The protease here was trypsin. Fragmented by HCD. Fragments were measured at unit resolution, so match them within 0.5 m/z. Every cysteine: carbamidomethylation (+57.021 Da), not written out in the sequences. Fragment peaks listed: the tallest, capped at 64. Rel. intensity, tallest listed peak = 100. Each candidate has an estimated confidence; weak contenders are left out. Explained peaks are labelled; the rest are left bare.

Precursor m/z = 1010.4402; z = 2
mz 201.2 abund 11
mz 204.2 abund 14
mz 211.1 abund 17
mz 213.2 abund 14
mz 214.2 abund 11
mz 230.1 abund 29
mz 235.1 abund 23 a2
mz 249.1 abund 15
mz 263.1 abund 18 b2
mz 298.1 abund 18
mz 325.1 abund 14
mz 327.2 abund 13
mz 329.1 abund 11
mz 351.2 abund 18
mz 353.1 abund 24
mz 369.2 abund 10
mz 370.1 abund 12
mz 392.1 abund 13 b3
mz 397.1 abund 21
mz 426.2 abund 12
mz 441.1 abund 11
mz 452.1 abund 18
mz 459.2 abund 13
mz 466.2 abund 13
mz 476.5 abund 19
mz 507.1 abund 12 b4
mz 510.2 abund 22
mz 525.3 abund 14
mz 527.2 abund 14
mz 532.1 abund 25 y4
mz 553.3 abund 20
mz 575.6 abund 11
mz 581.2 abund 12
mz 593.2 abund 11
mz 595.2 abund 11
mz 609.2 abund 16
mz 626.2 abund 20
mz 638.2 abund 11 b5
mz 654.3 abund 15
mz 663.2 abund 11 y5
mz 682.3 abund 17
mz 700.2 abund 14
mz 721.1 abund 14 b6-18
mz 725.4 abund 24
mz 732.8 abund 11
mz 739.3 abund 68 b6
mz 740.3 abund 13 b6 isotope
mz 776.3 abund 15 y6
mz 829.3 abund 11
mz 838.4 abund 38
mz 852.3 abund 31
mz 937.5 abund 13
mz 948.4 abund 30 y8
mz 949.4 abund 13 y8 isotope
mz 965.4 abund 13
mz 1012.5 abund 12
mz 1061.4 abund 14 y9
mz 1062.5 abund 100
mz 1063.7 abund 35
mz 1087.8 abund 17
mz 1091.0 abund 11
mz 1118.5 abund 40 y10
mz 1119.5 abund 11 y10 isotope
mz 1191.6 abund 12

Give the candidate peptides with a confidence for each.
- DFEDMTYGLGDLMDELR (confidence 99%)

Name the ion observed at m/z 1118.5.
The ion y10 accounts for m/z 1118.5: the last 10 residues (GLGDLMDELR), charge 1+.

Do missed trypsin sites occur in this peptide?
No.

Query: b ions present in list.
b2, b3, b4, b5 and b6.

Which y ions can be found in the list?
y4, y5, y6, y8, y9 and y10.